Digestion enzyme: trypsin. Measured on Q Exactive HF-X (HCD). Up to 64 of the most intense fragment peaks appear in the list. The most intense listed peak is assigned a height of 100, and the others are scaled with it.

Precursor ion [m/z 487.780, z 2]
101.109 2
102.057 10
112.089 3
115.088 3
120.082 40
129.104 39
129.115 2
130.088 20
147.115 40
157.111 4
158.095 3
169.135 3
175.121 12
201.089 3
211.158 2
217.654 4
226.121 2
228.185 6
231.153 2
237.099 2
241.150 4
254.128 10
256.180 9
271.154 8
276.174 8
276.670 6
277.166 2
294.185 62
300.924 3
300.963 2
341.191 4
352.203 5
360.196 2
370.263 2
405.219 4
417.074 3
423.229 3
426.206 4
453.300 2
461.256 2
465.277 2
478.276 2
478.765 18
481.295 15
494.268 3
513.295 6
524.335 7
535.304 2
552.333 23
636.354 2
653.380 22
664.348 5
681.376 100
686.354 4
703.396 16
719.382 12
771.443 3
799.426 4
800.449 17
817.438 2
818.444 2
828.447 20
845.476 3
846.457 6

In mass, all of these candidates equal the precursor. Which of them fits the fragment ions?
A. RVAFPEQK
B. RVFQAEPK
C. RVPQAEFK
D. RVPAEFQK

Choice C, RVPQAEFK. How many b and y ions does each candidate match? 6 for A, 6 for B, 15 for C and 6 for D.

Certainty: confident, 99%
Annotation: 101.109 (immonium K), 102.057 (immonium E), 112.089 (immonium R-NH3), 120.082 (immonium F), 129.104 (y1-H2O), 129.115 (a1), 130.088 (y1-NH3), 147.115 (y1), 201.089 (internal AE), 226.121 (internal PQ), 228.185 (a2), 241.150 (b4++), 256.180 (b2), 276.174 (y2-H2O), 276.670 (b5++), 294.185 (y2), 341.191 (b6++), 360.196 (y6++), 405.219 (y3-H2O), 423.229 (y3), 426.206 (internal PQAE), 453.300 (a4), 481.295 (b4), 494.268 (y4), 524.335 (a5), 535.304 (b5-NH3), 552.333 (b5), 653.380 (a6), 664.348 (b6-NH3), 681.376 (b6), 719.382 (y6), 800.449 (a7), 818.444 (y7), 828.447 (b7)